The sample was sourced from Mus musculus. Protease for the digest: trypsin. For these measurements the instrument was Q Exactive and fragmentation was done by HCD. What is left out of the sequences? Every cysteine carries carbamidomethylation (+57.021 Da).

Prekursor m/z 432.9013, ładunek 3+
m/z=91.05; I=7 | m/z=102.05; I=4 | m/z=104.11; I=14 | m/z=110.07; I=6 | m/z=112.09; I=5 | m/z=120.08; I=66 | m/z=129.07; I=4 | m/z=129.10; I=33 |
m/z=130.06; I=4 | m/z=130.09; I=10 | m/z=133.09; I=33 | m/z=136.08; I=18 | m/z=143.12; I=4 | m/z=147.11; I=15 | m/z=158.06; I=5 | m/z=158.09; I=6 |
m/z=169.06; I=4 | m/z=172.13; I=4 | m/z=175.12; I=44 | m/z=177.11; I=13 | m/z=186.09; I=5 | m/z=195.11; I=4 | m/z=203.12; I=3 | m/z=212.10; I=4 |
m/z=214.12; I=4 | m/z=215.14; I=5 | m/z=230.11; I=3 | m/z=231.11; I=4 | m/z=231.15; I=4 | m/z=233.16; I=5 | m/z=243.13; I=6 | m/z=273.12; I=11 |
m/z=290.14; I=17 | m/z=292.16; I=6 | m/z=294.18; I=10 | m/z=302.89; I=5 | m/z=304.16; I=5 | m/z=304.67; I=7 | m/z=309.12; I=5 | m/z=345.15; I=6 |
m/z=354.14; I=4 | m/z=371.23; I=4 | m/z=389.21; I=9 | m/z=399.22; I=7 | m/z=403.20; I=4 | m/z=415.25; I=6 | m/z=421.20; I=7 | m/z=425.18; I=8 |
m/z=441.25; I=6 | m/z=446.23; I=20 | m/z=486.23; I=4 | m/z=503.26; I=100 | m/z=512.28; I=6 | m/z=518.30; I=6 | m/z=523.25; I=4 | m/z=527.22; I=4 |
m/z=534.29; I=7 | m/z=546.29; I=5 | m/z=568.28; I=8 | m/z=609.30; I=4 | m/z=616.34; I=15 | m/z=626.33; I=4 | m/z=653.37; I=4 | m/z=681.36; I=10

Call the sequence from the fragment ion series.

Neutral precursor mass: 1295.682 Da, from m/z 432.9013 at charge 3+.

Series: y; read from: C-terminus; start: water plus a proton (19.018):
y1 175.12: +156.10 = R
y2 290.14: +115.02 = D
y3 389.21: +99.07 = V
y4 446.23: +57.02 = G
y5 503.26: +57.03 = G
y6 616.34: +113.08 = L/I
Going from the last y ion to the whole peptide (MH+): 680.35 = an unassigned stretch

Beginning at a proton (1.007), read the b ions from the N-terminus:
b2 292.16: +291.15 = a gap that could be K + Y
b3 421.20: +129.04 = a gap consistent with E
b4 534.29: +113.09 = L/I
b5 681.36: +147.07 = F

What the steps support is [gap 291.15][gap 129.04]LFLGGVDR; they leave the rest open. L is written for L/I.

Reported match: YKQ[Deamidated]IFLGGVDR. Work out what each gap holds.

291.15: YK, 291.158 by calculation
129.04: Q[Deamidated], 129.043 by calculation
The whole peptide comes to 1295.687 Da, against 1295.682 measured.

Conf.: firm, 98%
Ions assigned:
imm(R-NH3)	112.09
imm(F)	120.08
imm(Y)	136.08
y1-NH3+	158.09
y1+	175.12
y3++	195.11
GGV internal	214.12
Q[Deamidated]I-CO internal	215.14
Q[Deamidated]I internal	243.13
y2-NH3+	273.12
y2+	290.14
b2+	292.16
KQ[Deamidated]I internal	371.23
y3+	389.21
b3-H2O+	403.20
b3+	421.20
y4+	446.23
y5-NH3+	486.23
y5+	503.26
KQ[Deamidated]IF internal	518.30
b4+	534.29
y6+	616.34
a5+	653.37
b5+	681.36